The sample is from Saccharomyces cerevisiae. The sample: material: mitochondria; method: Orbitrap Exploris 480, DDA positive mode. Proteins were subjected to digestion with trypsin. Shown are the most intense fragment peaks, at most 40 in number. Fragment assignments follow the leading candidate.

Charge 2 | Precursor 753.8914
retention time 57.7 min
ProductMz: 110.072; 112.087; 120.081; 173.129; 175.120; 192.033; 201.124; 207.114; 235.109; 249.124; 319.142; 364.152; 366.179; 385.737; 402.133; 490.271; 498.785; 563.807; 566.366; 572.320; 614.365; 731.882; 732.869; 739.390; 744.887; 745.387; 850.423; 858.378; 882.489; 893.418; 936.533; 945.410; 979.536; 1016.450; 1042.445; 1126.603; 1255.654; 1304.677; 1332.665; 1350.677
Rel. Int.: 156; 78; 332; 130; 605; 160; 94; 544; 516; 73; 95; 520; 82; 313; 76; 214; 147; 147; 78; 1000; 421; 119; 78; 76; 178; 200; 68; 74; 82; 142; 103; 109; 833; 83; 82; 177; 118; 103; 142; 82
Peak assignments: 112.087 [R-NH3 immonium], 120.081 [F immonium], 175.120 [y1], 207.114 [a2], 235.109 [b2], 364.152 [b3], 385.737 [y7++], 490.271 [y9-NH3++], 498.785 [y9++], 563.807 [y10-NH3++], 572.320 [y10++], 614.365 [y6], 744.887 [precursor-H2O++], 745.387 [precursor-H2O++ 13C], 882.489 [y8-NH3], 893.418 [b7], 979.536 [y9-NH3], 1126.603 [y10-NH3], 1255.654 [y11-NH3], 1304.677 [a12], 1332.665 [b12]
Top hit: SFEFPERPGALTR (confidence 0.99)
Mods: none
Elemental formula: C68H103N19O20
Theoretical neutral mass: 1505.7627 Da
Precursor mass error: +3.7 ppm
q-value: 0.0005
Species: Saccharomyces cerevisiae
Measured neutral mass: 1505.768 Da
Order taken from the database: S1-F2, P5-E6, P8-T12